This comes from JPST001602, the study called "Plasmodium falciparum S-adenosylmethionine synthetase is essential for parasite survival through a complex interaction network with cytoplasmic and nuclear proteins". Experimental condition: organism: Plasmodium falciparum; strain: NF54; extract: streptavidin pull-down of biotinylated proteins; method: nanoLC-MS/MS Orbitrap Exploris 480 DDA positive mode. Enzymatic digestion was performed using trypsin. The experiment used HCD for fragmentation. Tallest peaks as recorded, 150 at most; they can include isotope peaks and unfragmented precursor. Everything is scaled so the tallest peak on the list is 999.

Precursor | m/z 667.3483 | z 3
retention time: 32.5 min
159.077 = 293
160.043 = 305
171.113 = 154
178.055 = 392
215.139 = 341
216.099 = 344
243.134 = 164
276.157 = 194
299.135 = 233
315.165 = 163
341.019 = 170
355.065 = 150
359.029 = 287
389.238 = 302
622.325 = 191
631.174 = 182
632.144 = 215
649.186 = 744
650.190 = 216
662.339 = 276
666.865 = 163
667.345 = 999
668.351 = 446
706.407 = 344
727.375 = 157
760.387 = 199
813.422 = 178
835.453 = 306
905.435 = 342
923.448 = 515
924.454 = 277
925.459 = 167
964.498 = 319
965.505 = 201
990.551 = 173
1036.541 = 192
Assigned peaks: 276.157 = y2 +EK | 389.238 = y3 +L | 706.407 = y6 +GFI | 835.453 = y7 +E | 964.498 = y8 +E | 159.077 = b2 +TG | 216.099 = b3 +G | 760.387 = b8 | 923.448 = b9 +Y | 1036.541 = b10 +L | 299.135 = b4-H2O | 905.435 = b9-H2O | 667.345 = prec+++ | 215.139 = int(TI) | 243.134 = int(LE) | 924.454 = b9 M+1 | 925.459 = b9 M+2 | 965.505 = y8 M+1
Leading candidate: TGGTIKDSYLEEGFILEK (very strong, 99%)
Modifications: none; Molecular formula: C90H142N20O31; Monoisotopic mass: 1999.0150 Da; Error: +4.0 ppm; Intensity explained: 56%; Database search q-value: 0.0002; Stretches of unproven order: T1-G2, T4-S8, G13-I15, E17-K18